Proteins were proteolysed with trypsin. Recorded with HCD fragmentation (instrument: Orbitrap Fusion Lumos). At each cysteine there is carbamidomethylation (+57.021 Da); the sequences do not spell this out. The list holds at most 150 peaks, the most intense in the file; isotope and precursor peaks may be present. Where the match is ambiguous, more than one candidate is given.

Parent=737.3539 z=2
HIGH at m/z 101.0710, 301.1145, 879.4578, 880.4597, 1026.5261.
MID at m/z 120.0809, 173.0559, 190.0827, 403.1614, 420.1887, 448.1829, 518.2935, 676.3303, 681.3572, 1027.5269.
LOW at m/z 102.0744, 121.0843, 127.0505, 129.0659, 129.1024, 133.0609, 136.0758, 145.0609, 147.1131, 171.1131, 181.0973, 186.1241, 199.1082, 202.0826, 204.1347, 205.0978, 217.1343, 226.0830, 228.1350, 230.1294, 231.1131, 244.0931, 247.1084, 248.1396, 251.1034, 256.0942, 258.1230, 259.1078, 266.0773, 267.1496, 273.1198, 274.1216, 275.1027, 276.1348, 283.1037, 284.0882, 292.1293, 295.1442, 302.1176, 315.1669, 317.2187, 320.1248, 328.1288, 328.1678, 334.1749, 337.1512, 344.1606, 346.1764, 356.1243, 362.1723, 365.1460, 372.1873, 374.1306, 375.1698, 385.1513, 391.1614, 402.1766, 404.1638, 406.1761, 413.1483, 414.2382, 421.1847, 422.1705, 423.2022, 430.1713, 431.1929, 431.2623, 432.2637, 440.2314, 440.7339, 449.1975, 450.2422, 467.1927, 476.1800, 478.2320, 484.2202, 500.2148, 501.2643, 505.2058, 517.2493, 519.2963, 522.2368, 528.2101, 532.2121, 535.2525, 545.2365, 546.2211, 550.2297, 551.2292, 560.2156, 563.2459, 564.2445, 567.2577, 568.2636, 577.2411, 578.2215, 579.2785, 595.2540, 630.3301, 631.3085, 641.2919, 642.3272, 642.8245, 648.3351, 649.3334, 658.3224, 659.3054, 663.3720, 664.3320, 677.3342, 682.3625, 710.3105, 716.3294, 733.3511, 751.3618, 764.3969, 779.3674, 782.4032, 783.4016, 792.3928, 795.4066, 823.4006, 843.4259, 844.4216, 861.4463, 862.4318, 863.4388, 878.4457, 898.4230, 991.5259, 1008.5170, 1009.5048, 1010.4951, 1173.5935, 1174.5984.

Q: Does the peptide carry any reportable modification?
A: No modification to report.

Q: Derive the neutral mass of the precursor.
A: It is 1472.693 Da, since (m/z − 1.00728) × 2 gives that value.

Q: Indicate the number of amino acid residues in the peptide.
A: 13 residues in total.

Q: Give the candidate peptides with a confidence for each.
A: GDQFFPTYSNLGK [almost certain]

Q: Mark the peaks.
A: y8 at 879.4578, b3 at 301.1145, Imm-Q at 101.0710, y8+i at 880.4597, y9 at 1026.5261, b4 at 448.1829, Imm-F at 120.0809, b2 at 173.0559, y5 at 518.2935, y9+i at 1027.5269, a4 at 420.1887, internal-PTYSNL at 676.3303, y6 at 681.3572, y2 at 204.1347, internal-PTYSN at 563.2459, y4 at 431.2623, y7 at 782.4032, y8-NH3 at 862.4318, y10 at 1173.5935, internal-QF-CO at 248.1396, y8^2 at 440.2314, a3 at 273.1198, internal-DQ at 244.0931, b3-H2O at 283.1037, y8-H2O at 861.4463, internal-FF-CO at 267.1496, y3 at 317.2187, a2 at 145.0609, y10+i at 1174.5984, internal-PT at 199.1082, internal-QF at 276.1348, b3+i at 302.1176, a5 at 567.2577, b5 at 595.2540, b3-NH3 at 284.0882, internal-PTY at 362.1723, internal-YSN at 365.1460, internal-FF at 295.1442, internal-PTYSNL+i at 677.3342, b4-H2O at 430.1713, internal-PTY-H2O at 344.1606, y6+i at 682.3625, internal-LG at 171.1131, y7+i at 783.4016, b5-H2O at 577.2411, y9-NH3 at 1009.5048, y1-H2O at 129.1024, y1 at 147.1131, internal-PT-H2O at 181.0973, y5+i at 519.2963, internal-PTYSN+i at 564.2445, y6-NH3 at 664.3320, internal-QFF at 423.2022, y9-H2O at 1008.5170, internal-YSNL at 478.2320, internal-SN at 202.0826, y8-NH3+i at 863.4388, Imm-Y at 136.0758, y8^2+i at 440.7339, y11-H2O^2 at 642.3272, y4+i at 432.2637, internal-SNL at 315.1669, y2-H2O at 186.1241, internal-FPT at 346.1764, y5-NH3 at 501.2643, internal-DQF at 391.1614, internal-NL at 228.1350, internal-YS at 251.1034, Imm-F+i at 121.0843, y11-H2O^2+i at 642.8245, a3+i at 274.1216, y7-H2O at 764.3969, y4-NH3 at 414.2382, b5-NH3 at 578.2215, Imm-Q+i at 102.0744, internal-SNLG at 372.1873, a5+i at 568.2636, internal-FPT-H2O at 328.1678

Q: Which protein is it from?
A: Merozoite surface protein MSA180 (PF3D7_1014100, Q8IJQ4), residues 784 to 796.